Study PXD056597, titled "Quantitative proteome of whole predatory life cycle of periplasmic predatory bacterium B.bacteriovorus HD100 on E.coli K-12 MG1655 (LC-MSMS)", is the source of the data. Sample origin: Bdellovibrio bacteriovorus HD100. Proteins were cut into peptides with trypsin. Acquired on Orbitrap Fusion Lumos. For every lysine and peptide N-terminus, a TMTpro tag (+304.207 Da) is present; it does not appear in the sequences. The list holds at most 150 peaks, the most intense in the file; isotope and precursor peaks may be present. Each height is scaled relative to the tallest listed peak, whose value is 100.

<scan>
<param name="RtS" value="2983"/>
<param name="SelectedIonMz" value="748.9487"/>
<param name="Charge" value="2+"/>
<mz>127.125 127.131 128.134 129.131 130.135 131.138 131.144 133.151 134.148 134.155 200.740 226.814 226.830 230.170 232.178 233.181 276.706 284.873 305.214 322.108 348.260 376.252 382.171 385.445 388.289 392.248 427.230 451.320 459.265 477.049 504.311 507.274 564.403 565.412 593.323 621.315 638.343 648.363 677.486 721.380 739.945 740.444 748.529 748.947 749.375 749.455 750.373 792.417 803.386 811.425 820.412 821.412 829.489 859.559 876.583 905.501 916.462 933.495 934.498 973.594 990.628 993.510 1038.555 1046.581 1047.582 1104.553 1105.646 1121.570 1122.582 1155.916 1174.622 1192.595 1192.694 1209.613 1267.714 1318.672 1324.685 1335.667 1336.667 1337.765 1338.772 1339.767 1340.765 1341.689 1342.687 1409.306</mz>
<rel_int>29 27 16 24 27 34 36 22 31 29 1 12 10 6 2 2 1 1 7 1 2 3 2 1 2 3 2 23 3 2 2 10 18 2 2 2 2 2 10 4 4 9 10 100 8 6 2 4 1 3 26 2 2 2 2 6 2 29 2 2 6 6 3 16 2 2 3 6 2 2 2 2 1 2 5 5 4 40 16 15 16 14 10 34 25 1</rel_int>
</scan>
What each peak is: 127.125 = reporter; 127.131 = reporter; 128.134 = reporter; 129.131 = reporter; 130.135 = reporter; 131.138 = reporter; 131.144 = reporter; 133.151 = reporter; 134.148 = reporter; 134.155 = reporter; 305.214 = whole tag; 392.248 = b1+; 427.230 = int(NQAI); 451.320 = y1+; 507.274 = b2+; 564.403 = y2+; 593.323 = a3+; 621.315 = b3+; 677.486 = y3+; 739.945 = p-H2O++; 740.444 = p-NH3++; 748.947 = p++; 749.455 = p++ 13C; 792.417 = a5+; 803.386 = b5-NH3+; 820.412 = b5+; 821.412 = b5+ 13C; 859.559 = y5-NH3+; 876.583 = y5+; 905.501 = a6+; 916.462 = b6-NH3+; 933.495 = b6+; 934.498 = b6+ 13C; 973.594 = y6-NH3+; 990.628 = y6+; 1046.581 = b7+; 1047.582 = b7+ 13C; 1105.646 = y7+
Putative IDs: {"SDNQAIIK": "almost certain, 98%"}
Theoretical neutral mass: 1495.8855 Da; Precursor error: -1.8 ppm; Share of listed intensity explained: 66%; Protein match: Cholesterol oxidase (choA, Q6MPV4); Position in protein: 439-446; Protein's organism: Bdellovibrio bacteriovorus; Observed mass: 1495.883 Da; Order not shown by the fragments: Q4-A5